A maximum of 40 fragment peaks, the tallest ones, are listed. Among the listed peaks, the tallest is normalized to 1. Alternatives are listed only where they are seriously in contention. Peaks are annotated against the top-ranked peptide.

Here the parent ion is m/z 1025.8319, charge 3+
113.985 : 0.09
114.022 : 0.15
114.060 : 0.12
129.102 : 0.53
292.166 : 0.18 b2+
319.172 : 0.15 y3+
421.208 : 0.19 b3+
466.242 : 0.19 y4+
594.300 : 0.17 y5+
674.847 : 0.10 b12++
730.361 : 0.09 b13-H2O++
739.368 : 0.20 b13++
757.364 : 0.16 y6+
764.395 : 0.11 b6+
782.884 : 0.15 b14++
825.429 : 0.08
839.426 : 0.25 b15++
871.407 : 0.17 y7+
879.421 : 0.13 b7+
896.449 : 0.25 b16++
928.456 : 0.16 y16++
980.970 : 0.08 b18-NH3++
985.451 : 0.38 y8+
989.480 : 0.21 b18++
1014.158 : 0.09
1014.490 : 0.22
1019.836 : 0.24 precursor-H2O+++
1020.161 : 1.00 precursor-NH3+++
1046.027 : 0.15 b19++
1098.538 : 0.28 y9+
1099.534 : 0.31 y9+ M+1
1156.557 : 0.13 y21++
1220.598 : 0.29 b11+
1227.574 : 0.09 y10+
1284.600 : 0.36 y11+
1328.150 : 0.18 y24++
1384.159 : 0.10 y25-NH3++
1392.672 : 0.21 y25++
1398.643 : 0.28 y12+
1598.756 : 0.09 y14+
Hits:
- YKESQKDNGGIKESLNGELNNYQFSGR, 99%
Modified residues: none
Monoisotopic mass: 3074.4694 Da
Error: +1.5 ppm
Matched intensity: 85%
Backbone bonds with an ion: 18 of 26
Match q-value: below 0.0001
Source protein: Glycoside hydrolase family 31 (Amuc_1008, B2UQU9)
Measured neutral mass: 3074.474 Da
Residues whose order the peaks leave open: Y1-K2, S4-K6, N8-I11, S25-R27

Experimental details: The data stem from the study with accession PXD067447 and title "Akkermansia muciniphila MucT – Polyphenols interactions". Source species: Akkermansia muciniphila ATCC BAA-835. Sample conditions: strain: MucT (ATCC BAA-835); material: cells; medium: basal medium; treatment: vehicle control; time: 21 h. Proteins were subjected to digestion with trypsin. Precursors were fragmented using HCD; instrument: Orbitrap Exploris 480.